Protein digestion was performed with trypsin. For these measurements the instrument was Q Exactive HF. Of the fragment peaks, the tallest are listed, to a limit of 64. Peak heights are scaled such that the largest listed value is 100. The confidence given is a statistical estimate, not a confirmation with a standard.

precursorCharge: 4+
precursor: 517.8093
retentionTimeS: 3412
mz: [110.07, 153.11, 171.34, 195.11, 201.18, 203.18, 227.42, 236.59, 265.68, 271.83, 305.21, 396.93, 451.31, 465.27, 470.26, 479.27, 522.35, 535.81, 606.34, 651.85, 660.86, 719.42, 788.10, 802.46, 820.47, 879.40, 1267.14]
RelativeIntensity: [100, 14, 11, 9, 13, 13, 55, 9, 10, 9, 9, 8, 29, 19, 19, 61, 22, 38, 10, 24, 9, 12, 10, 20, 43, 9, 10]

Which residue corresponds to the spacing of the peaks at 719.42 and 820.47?
Peak-to-peak difference 101.05; matches threonine (T), residue mass 101.05.

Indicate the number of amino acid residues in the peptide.
A total of 13 residues.

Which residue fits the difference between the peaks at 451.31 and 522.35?
The residue mass of alanine (A) is 71.04, which matches the gap of 71.04.

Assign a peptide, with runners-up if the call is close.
{"(+304.21)-VSDLTHLYSLLAK(+304.21)": "99%"}

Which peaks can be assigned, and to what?
mz,ion
451.31,y1
522.35,y2
606.34,b3
719.42,b4
820.47,b5
479.27,b6²⁺
535.81,b7²⁺
660.86,b9²⁺
802.46,b5-H2O
470.26,b6-H2O²⁺
651.85,b9-H2O²⁺
110.07,immonium H
305.21,whole tag

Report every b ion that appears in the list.
b3, b4, b5, b6, b7 and b9.

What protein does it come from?
ADP-ribosylhydrolase ARH1 (ADPRH, A0A8C2QRR1), residues 106 to 118.

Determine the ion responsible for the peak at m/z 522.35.
m/z 522.35 is y2: the last 2 residues (AK), charge 1+.

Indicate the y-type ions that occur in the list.
y1 and y2.